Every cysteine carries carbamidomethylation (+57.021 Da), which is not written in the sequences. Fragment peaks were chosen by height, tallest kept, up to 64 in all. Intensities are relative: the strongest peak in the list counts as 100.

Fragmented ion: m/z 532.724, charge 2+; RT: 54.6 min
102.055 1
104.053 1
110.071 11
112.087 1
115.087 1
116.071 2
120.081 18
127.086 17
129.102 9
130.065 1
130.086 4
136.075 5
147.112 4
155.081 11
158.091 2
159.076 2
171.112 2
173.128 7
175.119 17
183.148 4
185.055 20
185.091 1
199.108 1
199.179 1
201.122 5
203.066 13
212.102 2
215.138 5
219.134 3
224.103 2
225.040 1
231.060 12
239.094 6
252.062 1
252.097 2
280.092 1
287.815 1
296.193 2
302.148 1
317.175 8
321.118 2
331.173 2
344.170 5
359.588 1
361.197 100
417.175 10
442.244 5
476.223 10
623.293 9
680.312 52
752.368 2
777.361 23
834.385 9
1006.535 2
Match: DDGPGFDWR [99%]
Formula: C47H61N13O16
Theoretical neutral mass: 1063.4359 Da
Matched intensity: 71%
Backbone bonds with an ion: 7 of 8
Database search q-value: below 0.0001
Neutral mass: 1063.433 Da
Peaks accounted for:
102.055 1 unknown
104.053 1 unknown
110.071 11 unknown
112.087 1 imm(R-NH3)
115.087 1 unknown
116.071 2 unknown
120.081 18 imm(F)
127.086 17 internal GP-CO
129.102 9 unknown
130.065 1 unknown
130.086 4 unknown
136.075 5 unknown
147.112 4 unknown
155.081 11 internal GP
158.091 2 y1-NH3
159.076 2 unknown
171.112 2 unknown
173.128 7 unknown
175.119 17 y1
183.148 4 unknown
185.055 20 unknown
185.091 1 unknown
199.108 1 unknown
199.179 1 unknown
201.122 5 unknown
203.066 13 a2
212.102 2 internal GPG
215.138 5 unknown
219.134 3 unknown
224.103 2 unknown
225.040 1 unknown
231.060 12 b2
239.094 6 unknown
252.062 1 unknown
252.097 2 unknown
280.092 1 unknown
287.815 1 unknown
296.193 2 unknown
302.148 1 internal PGF
317.175 8 unknown
321.118 2 unknown
331.173 2 unknown
344.170 5 y2-NH3
359.588 1 unknown
361.197 100 y2
417.175 10 internal PGFD
442.244 5 unknown
476.223 10 y3
623.293 9 y4
680.312 52 y5
752.368 2 unknown
777.361 23 y6
834.385 9 y7
1006.535 2 unknown

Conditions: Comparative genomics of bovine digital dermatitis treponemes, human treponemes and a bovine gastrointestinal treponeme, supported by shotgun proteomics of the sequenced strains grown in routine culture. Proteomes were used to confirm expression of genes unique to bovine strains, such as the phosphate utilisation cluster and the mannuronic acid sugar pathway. Experimental condition: material: cell pellet. Protease for the digest: trypsin. The experiment used Q Exactive as its mass spectrometer.